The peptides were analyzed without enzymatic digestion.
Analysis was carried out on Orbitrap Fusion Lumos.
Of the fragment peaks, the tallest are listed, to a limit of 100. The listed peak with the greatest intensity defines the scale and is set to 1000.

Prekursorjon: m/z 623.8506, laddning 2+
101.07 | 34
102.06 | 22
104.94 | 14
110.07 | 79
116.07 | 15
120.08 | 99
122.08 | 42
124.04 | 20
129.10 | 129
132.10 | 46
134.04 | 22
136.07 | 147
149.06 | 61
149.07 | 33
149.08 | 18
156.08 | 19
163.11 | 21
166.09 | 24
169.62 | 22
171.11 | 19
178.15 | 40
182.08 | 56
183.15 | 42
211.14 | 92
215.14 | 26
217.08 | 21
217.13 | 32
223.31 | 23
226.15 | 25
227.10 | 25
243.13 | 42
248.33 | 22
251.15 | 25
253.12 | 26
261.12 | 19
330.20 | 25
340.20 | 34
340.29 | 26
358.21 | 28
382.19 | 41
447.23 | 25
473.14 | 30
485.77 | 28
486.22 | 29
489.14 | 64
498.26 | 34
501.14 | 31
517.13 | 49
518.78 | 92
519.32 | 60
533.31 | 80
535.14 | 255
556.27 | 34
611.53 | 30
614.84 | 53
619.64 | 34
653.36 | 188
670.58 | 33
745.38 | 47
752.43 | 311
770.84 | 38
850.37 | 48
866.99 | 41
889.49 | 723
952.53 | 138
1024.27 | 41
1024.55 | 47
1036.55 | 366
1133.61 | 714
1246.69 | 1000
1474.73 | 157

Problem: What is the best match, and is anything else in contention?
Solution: LPFHVTRTLY
Certainty: confident, 99%
Not ruled out: none

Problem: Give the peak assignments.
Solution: immonium H (110.07); immonium F (120.08); immonium Y (136.07); y1 (182.08); a2 (183.15); b2 (211.14); internal TL (215.14); b3-H2O (340.20); b3 (358.21); internal PFH (382.19); y8++ (518.78); b9++ (533.31); prec-H2O++ (614.84); y5 (653.36); y6 (752.43); y7 (889.49); b8 (952.53); y8 (1036.55); y9 (1133.61); prec (1246.69)

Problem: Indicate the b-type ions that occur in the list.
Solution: b2, b3, b8 and b9.